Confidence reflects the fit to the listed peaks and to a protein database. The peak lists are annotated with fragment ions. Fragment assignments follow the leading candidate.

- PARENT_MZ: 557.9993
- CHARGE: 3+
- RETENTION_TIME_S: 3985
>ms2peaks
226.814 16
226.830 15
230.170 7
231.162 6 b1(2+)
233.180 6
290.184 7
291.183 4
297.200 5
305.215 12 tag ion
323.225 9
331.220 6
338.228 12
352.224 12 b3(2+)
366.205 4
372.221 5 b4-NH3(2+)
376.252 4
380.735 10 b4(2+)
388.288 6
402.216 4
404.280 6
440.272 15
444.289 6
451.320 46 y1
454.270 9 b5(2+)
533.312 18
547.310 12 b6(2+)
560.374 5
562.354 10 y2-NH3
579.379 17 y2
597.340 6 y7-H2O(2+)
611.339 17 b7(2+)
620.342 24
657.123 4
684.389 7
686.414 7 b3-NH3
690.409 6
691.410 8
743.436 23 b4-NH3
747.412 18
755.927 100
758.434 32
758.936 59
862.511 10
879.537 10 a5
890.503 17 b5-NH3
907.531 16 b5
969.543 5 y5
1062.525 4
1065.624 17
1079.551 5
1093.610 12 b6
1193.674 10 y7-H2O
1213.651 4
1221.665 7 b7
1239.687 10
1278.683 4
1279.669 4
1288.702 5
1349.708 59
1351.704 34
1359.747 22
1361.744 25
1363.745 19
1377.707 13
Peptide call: (+304.21)-RLEGFWQK(+304.21)
Confidence in the match: firm, 99%
Modifications: a TMTpro tag on the N-terminus and a TMTpro tag on K8
Formula: C66[13C]14H124N16[15N]4O18
Monoisotopic mass: 1670.9754 Da
Error: +0.4 ppm
Backbone bonds with an ion: 6 of 7
Protein: Putative helicase/SNF2 family domain protein (Bd1666, Q6MMG5)
Residues: 783-790
Taxon: Bdellovibrio bacteriovorus
Residues the ladder does not order: L2-E3

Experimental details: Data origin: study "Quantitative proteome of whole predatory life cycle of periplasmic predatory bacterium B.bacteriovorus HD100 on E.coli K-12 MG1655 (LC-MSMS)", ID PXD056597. Sampled organism(s): Bdellovibrio bacteriovorus HD100. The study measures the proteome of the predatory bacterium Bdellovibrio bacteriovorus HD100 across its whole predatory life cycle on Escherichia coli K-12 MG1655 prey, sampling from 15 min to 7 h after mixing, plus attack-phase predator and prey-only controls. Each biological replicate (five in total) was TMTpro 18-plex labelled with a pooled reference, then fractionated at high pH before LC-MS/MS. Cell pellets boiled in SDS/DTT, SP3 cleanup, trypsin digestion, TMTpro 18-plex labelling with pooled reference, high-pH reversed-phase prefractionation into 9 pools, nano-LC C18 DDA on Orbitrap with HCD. Sample conditions: strain: HD100 and K-12 MG1655; material: cell pellet; genotype: wild type; medium: Ca/HEPES buffer. Digested with trypsin. Recorded on Orbitrap Fusion Lumos.